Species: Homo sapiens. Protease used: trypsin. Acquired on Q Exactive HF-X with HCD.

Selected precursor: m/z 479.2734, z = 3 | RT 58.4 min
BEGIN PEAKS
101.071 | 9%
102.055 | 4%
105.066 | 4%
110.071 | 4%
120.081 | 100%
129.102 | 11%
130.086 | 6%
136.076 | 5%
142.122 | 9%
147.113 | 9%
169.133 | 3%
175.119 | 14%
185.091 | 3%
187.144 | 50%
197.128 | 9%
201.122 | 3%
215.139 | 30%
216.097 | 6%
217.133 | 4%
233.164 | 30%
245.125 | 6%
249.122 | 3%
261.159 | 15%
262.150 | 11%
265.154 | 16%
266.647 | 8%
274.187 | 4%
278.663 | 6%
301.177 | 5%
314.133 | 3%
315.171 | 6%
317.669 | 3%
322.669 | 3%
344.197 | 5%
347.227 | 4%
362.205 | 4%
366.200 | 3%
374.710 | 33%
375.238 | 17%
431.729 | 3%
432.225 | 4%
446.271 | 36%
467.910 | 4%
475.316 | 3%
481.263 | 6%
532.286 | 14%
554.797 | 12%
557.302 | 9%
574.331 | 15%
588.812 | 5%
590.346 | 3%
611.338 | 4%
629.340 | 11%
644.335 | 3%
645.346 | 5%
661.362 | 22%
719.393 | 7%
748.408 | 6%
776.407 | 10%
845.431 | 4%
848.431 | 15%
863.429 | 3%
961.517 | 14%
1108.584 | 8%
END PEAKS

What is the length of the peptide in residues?
Residue count: 12.

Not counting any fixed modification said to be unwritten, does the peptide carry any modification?
No, there is none to report.

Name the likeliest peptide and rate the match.
- ITLFLEEDKSLK (confidence 0.99)

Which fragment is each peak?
{"imm. E": 102.055, "imm. F": 120.081, "y1-H2O": 129.102, "y1-NH3": 130.086, "y1": 147.113, "a2": 187.144, "b2-H2O": 197.128, "internal-SL": 201.122, "b2": 215.139, "internal-TLF-H2O": 344.197, "y3": 347.227, "internal-TLF": 362.205, "y4": 475.316, "y8(2+)": 481.263, "y9(2+)": 554.797, "b10(2+)": 588.812, "y5": 590.346, "y10(2+)": 611.338, "b11(2+)": 645.346, "y6": 719.393, "y7": 848.431, "y8": 961.517, "y9": 1108.584}
Probably mixed in: FLRDPFSQALSR (3+), giving y1 175.119, b2 261.159, y2 262.150, y4 446.271, b4 532.286, y5 574.331, b5 629.340, y6 661.362, b6 776.407